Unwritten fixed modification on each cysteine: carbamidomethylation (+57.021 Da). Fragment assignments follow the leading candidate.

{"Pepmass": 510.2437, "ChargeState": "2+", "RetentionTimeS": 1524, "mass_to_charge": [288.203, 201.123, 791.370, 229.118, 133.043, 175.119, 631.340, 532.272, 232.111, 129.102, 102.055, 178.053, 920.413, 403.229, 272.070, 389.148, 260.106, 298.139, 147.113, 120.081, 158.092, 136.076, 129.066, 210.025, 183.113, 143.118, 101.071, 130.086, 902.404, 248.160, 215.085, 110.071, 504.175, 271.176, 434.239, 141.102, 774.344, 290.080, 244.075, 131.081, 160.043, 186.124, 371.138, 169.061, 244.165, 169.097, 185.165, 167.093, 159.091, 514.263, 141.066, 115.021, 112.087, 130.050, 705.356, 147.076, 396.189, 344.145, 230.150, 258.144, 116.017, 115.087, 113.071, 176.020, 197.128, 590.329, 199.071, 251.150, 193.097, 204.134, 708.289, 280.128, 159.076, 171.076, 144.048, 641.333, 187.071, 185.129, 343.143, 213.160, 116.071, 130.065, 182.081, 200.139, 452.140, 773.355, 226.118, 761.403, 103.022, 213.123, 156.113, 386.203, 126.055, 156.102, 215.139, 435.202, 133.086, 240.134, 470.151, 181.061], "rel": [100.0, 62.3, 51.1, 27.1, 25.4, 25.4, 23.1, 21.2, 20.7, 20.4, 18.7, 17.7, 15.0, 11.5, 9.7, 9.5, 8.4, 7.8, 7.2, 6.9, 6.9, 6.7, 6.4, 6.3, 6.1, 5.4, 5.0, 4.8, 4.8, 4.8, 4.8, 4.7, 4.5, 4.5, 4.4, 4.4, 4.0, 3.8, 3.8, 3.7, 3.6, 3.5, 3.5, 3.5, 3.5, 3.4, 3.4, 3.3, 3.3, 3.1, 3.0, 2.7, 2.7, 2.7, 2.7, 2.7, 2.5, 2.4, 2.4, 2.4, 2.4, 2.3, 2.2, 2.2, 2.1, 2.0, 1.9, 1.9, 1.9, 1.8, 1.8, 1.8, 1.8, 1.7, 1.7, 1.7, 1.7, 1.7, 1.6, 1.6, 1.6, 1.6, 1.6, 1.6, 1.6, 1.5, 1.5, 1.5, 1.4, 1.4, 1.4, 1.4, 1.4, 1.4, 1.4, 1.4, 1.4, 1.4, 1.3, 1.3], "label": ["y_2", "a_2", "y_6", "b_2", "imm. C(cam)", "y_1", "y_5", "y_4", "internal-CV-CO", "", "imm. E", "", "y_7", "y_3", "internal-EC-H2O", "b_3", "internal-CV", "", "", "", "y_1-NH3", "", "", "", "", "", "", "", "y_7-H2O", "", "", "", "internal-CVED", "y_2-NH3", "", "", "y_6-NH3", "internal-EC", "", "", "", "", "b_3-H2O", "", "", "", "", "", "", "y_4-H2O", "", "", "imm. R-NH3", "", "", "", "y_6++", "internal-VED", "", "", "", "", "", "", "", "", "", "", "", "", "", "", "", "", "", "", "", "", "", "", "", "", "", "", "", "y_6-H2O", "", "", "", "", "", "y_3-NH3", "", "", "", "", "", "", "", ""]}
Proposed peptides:
- VECVEDIR	very strong, 99%
Formula: C41H70N12O16S; Intensity explained: 66%; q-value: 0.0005; Observed mass: 1018.473 Da; Order not fixed by the main ion series: none

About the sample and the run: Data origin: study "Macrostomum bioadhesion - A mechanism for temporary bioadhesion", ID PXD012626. The sample was taken from Macrostomum lignano. Conditions of this sample: strain: DV1; material: adhesive footprints. Protease used: trypsin. Spectra were acquired by HCD fragmentation; the instrument was Q Exactive.